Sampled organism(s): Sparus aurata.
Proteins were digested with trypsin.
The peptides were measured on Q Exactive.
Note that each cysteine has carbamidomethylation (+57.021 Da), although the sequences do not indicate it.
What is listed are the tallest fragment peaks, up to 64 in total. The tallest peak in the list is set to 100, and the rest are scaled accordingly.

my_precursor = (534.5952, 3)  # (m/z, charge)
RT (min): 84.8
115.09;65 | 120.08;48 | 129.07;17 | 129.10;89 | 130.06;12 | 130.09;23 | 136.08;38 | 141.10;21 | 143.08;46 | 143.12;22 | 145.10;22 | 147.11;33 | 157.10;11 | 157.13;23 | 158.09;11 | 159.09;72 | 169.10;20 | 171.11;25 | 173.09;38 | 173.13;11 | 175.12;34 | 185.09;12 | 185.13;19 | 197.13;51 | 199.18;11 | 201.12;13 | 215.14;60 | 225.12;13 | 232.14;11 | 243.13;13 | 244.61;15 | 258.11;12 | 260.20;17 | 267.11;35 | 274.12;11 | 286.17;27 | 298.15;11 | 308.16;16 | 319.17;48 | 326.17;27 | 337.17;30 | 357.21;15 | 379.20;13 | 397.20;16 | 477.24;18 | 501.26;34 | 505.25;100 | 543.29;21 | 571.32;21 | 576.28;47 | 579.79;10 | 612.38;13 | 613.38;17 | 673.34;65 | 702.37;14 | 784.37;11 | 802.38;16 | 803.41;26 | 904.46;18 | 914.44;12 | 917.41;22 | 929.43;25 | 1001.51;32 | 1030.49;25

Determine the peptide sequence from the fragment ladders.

With a charge of 3+, the precursor at m/z 534.5952 amounts to 1600.764 Da as a neutral molecule.

Beginning at water plus a proton (19.018), read the y ions from the C-terminus:
y1 175.12: +156.10 = R
y2 232.14: +57.02 = G
y3 319.17: +87.03 = S
y4 505.25: +186.08 = W
y5 576.28: +71.03 = A
y6 673.34: +97.06 = P
y7 802.38: +129.04 = E
y8 917.41: +115.03 = D
y9 1030.49: +113.08 = L/I
From the last y ion to the intact peptide (MH+): 571.28 = a gap of unknown composition

Here is the b series, read from the N-terminus and starting from a proton (1.007):
b2 143.08: +142.07 = possibly A + A
b3 258.11: +115.03 = D
b 929.43: +671.32 = a gap of unknown composition

Given the precursor mass, the b ion at 258.11 and the y ion at 1030.49 break bonds that are 314.18 apart: possibly K + W

Partial sequence: [gap 142.07]D[gap 314.18]LDEPAWSGR. Read L as L or I.

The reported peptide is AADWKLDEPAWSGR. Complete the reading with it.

AA accounts for the 142.07 gap (calc. 142.074).
WK accounts for the 314.18 gap (calc. 314.174).
The whole peptide comes to 1600.763 Da, against 1600.764 measured.

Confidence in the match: 0.99
Peak annotations:
| m/z | ion |
|---|---|
| 115.09 | a2 |
| 143.08 | b2 |
| 158.09 | y1-17 |
| 159.09 | W immonium |
| 175.12 | y1 |
| 232.14 | y2 |
| 244.61 | y4-17^2 |
| 258.11 | b3 |
| 319.17 | y3 |
| 337.17 | y6^2 |
| 357.21 | internal-KLD |
| 505.25 | y4 |
| 543.29 | internal-DWKL |
| 576.28 | y5 |
| 579.79 | y10^2 |
| 673.34 | y6 |
| 784.37 | y7-18 |
| 802.38 | y7 |
| 917.41 | y8 |
| 929.43 | b8 |
| 1030.49 | y9 |